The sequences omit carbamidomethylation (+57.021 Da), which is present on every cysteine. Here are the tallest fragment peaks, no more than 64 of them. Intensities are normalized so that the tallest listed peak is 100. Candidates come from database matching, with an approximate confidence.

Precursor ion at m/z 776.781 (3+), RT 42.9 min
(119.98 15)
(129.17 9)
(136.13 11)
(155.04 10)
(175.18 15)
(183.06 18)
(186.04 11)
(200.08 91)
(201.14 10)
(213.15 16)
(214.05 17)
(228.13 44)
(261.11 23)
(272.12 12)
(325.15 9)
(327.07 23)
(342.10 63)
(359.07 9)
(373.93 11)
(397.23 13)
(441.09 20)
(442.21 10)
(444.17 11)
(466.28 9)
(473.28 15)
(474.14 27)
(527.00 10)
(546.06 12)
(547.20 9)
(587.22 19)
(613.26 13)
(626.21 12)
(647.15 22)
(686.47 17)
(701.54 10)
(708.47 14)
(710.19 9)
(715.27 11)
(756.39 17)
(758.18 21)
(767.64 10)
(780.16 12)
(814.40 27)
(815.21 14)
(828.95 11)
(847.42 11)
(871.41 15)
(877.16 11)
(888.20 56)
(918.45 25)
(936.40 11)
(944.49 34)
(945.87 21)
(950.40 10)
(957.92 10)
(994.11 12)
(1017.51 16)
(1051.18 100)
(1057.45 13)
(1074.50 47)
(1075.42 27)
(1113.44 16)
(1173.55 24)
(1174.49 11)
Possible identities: {"NINVIFIVLEVGVATVTKENR": "high"}
Calculated monoisotopic mass: 2327.3213 Da; Explained intensity: 56%; Measured neutral mass: 2327.321 Da
Fragment matches: 119.98 Imm-F; 175.18 y1; 200.08 a2; 228.13 b2; 342.10 b3; 359.07 y10 3+; 441.09 b4; 587.22 y11 2+; 708.47 y13 2+; 758.18 y14 2+; 814.40 b7 or y15 2+; 847.42 y7; 888.20 y16 2+; 918.45 y8; 944.49 y17 2+; 994.11 y18 2+; 1017.51 y9; 1051.18 y19 2+; 1057.45 y10-NH3; 1074.50 y10; 1075.42 y10 iso1; 1173.55 y11; 1174.49 y11 iso1

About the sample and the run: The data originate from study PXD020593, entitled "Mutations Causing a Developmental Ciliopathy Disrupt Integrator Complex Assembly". Organisms in this study: Drosophila melanogaster and Homo sapiens. Conditions of this sample: strain: S2. The proteins underwent trypsin digestion. Instrument of acquisition: Orbitrap Fusion. Fragments were measured at unit resolution, so match them within 0.5 m/z.